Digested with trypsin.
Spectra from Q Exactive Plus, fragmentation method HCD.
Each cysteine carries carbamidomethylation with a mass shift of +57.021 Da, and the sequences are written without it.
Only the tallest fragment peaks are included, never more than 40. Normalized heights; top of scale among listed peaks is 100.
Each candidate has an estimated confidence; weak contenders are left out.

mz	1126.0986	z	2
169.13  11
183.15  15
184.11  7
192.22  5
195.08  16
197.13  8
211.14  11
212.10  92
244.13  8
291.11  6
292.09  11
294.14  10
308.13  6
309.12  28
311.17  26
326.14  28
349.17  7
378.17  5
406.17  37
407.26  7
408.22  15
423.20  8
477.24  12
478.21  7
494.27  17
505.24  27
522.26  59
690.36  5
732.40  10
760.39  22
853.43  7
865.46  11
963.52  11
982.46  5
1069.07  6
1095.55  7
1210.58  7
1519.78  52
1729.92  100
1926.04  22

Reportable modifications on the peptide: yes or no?
No modification to report.

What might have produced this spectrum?
NPNPVPIPLVDIEYLVESDK (0.99)

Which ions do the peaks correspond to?
169.13	internal PV-CO
183.15	internal PI-CO
184.11	a2+
195.08	b2-NH3+
197.13	internal PV
211.14	internal PI
212.10	b2+
244.13	y2-H2O+
308.13	b3-H2O+
309.12	b3-NH3+
311.17	internal NPV
326.14	b3+
349.17	y3+
406.17	b4-NH3+
407.26	internal PVPI
408.22	internal PNPV
423.20	b4+
478.21	y4+
494.27	a5+
505.24	b5-NH3+
522.26	b5+
690.36	y6+
732.40	b7+
760.39	y13++
853.43	y7+
865.46	y15++
963.52	y17++
982.46	y8+
1069.07	y19++
1095.55	y9+
1210.58	y10+
1519.78	y13+
1729.92	y15+
1926.04	y17+

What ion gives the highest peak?
Peak m/z 1729.92 -> y15+: the last 15 residues (PIPLVDIEYLVESDK), charge 1+.

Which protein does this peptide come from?
Water stress and hypersensitive response domain-containing protein (AXG93_4689s1100, A0A176WL85), residues 75 to 94; number of other genes with the same peptide: 1.

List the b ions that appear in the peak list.
b2, b3, b4, b5 and b7.

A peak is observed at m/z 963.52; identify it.
m/z 963.52 corresponds to y17++, i.e. the last 17 residues (PVPIPLVDIEYLVESDK), charge 2+.